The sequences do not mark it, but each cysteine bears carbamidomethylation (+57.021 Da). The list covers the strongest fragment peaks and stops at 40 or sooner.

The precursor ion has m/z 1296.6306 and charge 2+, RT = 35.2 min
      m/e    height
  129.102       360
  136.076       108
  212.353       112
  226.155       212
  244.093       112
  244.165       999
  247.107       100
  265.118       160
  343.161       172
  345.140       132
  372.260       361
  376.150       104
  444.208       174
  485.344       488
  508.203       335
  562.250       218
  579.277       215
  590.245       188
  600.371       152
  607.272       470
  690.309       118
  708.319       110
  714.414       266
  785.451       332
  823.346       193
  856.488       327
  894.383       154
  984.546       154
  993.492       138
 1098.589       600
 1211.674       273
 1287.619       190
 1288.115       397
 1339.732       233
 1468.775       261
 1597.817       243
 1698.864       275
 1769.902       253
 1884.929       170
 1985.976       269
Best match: YTENVTDATEEQINQAANDLKPK
Match confidence: almost certain
Mods: none | Molecular formula: C109H174N30O43 | Theoretical neutral mass: 2591.2351 Da | Intensity explained: 97% | Cleavages seen: 19 of 22 | Protein: Cytochrome bd-I ubiquinol oxidase subunit CydA (JBJ86_12405, A0AAN5PJI9) | Residues: 363-385 | Protein's organism: Legionella pneumophila | Measured neutral mass: 2591.247 Da
Interpreted peaks:
ion	m/z
y(1)-H2O	129.102
Y immonium	136.076
y(2)-H2O	226.155
internal-EN	244.093
y(2)	244.165
b(2)-H2O	247.107
b(2)	265.118
internal-ENV	343.161
internal-TEN	345.140
y(3)	372.260
b(3)-H2O	376.150
internal-TENV	444.208
y(4)	485.344
b(4)	508.203
a(5)	579.277
b(5)-NH3	590.245
y(5)	600.371
b(5)	607.272
b(6)-H2O	690.309
b(6)	708.319
y(6)	714.414
y(7)	785.451
b(7)	823.346
y(8)	856.488
b(8)	894.383
y(9)	984.546
y(18)++	993.492
y(10)	1098.589
y(11)	1211.674
parent-H2O++	1287.619
parent-NH3++	1288.115
y(12)	1339.732
y(13)	1468.775
y(14)	1597.817
y(15)	1698.864
y(16)	1769.902
y(17)	1884.929
y(18)	1985.976

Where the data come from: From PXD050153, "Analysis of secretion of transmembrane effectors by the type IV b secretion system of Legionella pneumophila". Taxonomy: Legionella pneumophila. The digestion used trypsin. Setup: Q Exactive, HCD.